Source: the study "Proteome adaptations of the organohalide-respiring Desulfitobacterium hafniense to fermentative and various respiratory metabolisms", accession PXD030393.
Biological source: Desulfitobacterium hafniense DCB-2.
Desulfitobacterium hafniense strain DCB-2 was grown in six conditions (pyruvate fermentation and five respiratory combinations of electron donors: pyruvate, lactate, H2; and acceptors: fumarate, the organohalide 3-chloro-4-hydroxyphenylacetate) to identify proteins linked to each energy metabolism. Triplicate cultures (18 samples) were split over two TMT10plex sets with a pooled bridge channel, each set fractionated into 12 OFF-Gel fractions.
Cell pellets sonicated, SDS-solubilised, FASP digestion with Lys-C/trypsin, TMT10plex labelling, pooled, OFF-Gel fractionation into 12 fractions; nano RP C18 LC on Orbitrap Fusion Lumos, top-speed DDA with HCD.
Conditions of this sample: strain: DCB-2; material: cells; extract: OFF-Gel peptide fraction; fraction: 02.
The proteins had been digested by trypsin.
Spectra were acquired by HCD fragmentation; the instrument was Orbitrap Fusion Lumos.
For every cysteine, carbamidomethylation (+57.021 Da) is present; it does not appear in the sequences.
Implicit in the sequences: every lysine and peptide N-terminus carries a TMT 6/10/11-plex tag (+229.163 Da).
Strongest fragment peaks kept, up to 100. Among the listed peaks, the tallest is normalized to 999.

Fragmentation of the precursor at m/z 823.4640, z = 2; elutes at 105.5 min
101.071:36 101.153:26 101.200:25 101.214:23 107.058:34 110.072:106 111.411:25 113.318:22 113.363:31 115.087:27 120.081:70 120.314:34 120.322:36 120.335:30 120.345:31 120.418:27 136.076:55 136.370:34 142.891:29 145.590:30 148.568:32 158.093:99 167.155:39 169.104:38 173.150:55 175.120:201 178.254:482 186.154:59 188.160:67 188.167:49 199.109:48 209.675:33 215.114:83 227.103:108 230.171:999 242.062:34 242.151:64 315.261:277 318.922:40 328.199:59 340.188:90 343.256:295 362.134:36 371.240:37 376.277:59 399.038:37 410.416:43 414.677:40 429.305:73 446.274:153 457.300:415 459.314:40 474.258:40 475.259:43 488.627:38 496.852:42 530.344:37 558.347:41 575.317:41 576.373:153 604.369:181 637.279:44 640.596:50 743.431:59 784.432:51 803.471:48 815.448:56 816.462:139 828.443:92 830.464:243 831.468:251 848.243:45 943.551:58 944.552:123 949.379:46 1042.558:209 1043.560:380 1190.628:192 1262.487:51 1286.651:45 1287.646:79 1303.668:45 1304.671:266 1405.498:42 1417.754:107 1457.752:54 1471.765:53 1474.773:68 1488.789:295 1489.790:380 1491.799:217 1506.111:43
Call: LNFPELQETLGR
ID confidence: 99%
Chemical formula: C71[13C]4H121N18[15N]O22
Monoisotopic mass: 1644.9038 Da
Precursor mass error: +5.9 ppm
Intensity explained: 45%
Backbone bonds with an ion: 8 of 11
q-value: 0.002
Protein match: AAA ATPase (Dhaf_0558, B8FUX9)
Location: 246-257
Observed mass: 1644.913 Da
Order not fixed by the main ion series: P4-E5, T9-G11
Interpreted peaks:
mz,ion
101.071,imm. Q
120.081,imm. F
158.093,y1-NH3+
175.120,y1+
215.114,y2-NH3+
230.171,cleaved tag
315.261,a1+
328.199,y3-NH3+
340.188,PEL internal
343.256,b1+
429.305,a2+
446.274,y4+
457.300,b2+
575.317,y5+
576.373,a3+
604.369,b3+
816.462,y7+
830.464,b5+
831.468,b5+ iso1
943.551,b6+
1042.558,y9+
1286.651,y11-NH3+
1303.668,y11+